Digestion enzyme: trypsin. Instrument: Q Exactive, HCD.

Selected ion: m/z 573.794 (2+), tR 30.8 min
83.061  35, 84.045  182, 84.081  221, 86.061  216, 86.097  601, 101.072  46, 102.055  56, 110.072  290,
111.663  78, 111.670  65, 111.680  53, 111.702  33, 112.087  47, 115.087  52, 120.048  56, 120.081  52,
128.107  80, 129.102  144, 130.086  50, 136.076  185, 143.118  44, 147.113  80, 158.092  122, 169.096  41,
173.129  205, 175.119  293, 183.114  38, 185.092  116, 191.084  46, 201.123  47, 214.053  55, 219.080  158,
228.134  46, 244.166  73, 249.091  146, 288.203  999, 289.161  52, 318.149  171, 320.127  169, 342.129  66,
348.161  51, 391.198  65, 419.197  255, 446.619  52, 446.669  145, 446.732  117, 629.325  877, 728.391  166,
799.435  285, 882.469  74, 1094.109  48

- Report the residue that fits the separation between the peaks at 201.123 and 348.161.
  Delta = 147.038; match: methionine (M) with oxidation (residue mass 147.035).

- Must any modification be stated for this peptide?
  Yes, it bears oxidation on M3.

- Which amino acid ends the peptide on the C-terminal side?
  It is arginine (R).

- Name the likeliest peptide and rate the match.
  VTM[Oxidation]AVPEDLR (confidence 99%)

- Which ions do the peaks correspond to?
  84.045 imm E-H2O
86.097 imm L/I
102.055 imm E
112.087 imm R-NH3
158.092 y1-NH3
173.129 a2
175.119 y1
183.114 b2-H2O
191.084 M[Oxidation]A-CO internal
201.123 b2
219.080 M[Oxidation]A internal
249.091 TM[Oxidation] internal
288.203 y2
318.149 M[Oxidation]AV internal
320.127 TM[Oxidation]A internal
342.129 PED internal
348.161 b3
391.198 a4
419.197 b4
629.325 y5
728.391 y6
799.435 y7
882.469 y8-CH4SO